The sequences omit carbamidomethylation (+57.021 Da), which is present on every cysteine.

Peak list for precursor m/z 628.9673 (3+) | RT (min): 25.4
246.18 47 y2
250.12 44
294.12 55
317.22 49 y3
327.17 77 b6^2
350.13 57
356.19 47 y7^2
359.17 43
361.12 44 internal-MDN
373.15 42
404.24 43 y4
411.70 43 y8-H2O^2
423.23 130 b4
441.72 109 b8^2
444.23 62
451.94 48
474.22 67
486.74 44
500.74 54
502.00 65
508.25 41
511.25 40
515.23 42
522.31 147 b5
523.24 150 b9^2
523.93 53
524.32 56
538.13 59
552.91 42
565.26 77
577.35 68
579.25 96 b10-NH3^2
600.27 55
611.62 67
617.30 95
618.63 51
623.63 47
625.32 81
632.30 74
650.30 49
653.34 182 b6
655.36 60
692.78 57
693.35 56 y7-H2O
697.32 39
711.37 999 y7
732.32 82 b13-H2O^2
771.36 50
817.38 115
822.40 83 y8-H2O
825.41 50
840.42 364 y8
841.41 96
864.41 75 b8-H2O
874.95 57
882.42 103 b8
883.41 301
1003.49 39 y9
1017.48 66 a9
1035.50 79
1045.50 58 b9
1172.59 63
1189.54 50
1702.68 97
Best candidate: VSHVVMDNYEGSYSAVK 99%
Modified residues: none
Elemental formula: C82H125N21O28S
Theoretical neutral mass: 1883.8724 Da
Intensity explained: 53%
Cleavages seen: 9 of 16
Precursor neutral mass: 1883.880 Da
Residues the ladder does not order: V1-V4, D7-N8, G11-Y13, V16-K17

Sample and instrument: The sample was sourced from Flavobacterium johnsoniae. The digestion used trypsin. Spectra were acquired on timsTOF Pro.